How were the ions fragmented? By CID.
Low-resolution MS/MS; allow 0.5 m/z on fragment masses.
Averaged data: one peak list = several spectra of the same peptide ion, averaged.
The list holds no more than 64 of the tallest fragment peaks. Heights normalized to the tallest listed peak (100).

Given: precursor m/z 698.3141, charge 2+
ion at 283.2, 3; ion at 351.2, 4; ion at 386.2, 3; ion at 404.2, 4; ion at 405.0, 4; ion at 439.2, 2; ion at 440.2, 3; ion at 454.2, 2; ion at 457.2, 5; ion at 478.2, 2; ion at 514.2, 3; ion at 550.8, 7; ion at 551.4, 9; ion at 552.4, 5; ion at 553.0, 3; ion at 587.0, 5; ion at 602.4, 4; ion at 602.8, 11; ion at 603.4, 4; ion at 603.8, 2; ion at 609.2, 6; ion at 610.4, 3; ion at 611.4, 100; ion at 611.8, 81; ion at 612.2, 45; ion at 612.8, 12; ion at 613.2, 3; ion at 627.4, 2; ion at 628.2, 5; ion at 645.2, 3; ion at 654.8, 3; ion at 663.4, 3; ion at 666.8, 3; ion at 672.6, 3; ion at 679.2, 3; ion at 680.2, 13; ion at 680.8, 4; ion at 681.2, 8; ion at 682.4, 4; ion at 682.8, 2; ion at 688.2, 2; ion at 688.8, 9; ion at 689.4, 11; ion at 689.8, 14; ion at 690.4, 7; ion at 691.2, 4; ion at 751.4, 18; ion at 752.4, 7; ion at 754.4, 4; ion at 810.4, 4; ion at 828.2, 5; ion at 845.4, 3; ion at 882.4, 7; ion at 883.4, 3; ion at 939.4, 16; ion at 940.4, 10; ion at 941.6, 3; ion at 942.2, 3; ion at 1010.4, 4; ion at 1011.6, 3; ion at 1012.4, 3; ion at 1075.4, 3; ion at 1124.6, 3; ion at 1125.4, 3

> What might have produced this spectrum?
SSPNAGMAEFQEK [99%]

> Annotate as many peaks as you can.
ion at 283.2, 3 ?; ion at 351.2, 4 ?; ion at 386.2, 3 ?; ion at 404.2, 4 y3; ion at 405.0, 4 ?; ion at 439.2, 2 b5-H2O; ion at 440.2, 3 b5-NH3; ion at 454.2, 2 ?; ion at 457.2, 5 b5; ion at 478.2, 2 ?; ion at 514.2, 3 b6; ion at 550.8, 7 ?; ion at 551.4, 9 y4; ion at 552.4, 5 ?; ion at 553.0, 3 ?; ion at 587.0, 5 ?; ion at 602.4, 4 ?; ion at 602.8, 11 ?; ion at 603.4, 4 ?; ion at 603.8, 2 ?; ion at 609.2, 6 ?; ion at 610.4, 3 ?; ion at 611.4, 100 y11^2+; ion at 611.8, 81 ?; ion at 612.2, 45 ?; ion at 612.8, 12 ?; ion at 613.2, 3 ?; ion at 627.4, 2 ?; ion at 628.2, 5 b7-NH3; ion at 645.2, 3 b7; ion at 654.8, 3 y12^2+; ion at 663.4, 3 ?; ion at 666.8, 3 ?; ion at 672.6, 3 ?; ion at 679.2, 3 ?; ion at 680.2, 13 y5; ion at 680.8, 4 ?; ion at 681.2, 8 ?; ion at 682.4, 4 ?; ion at 682.8, 2 ?; ion at 688.2, 2 ?; ion at 688.8, 9 ?; ion at 689.4, 11 precursor-H2O^2+; ion at 689.8, 14 ?; ion at 690.4, 7 ?; ion at 691.2, 4 ?; ion at 751.4, 18 y6; ion at 752.4, 7 y6 iso1; ion at 754.4, 4 ?; ion at 810.4, 4 ?; ion at 828.2, 5 ?; ion at 845.4, 3 b9; ion at 882.4, 7 y7; ion at 883.4, 3 y7 iso1; ion at 939.4, 16 y8; ion at 940.4, 10 y8 iso1; ion at 941.6, 3 ?; ion at 942.2, 3 ?; ion at 1010.4, 4 y9; ion at 1011.6, 3 y9 iso1; ion at 1012.4, 3 ?; ion at 1075.4, 3 ?; ion at 1124.6, 3 ?; ion at 1125.4, 3 ?

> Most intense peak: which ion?
At m/z 611.4: y11^2+, corresponding to the last 11 residues (PNAGMAEFQEK), charge 2+.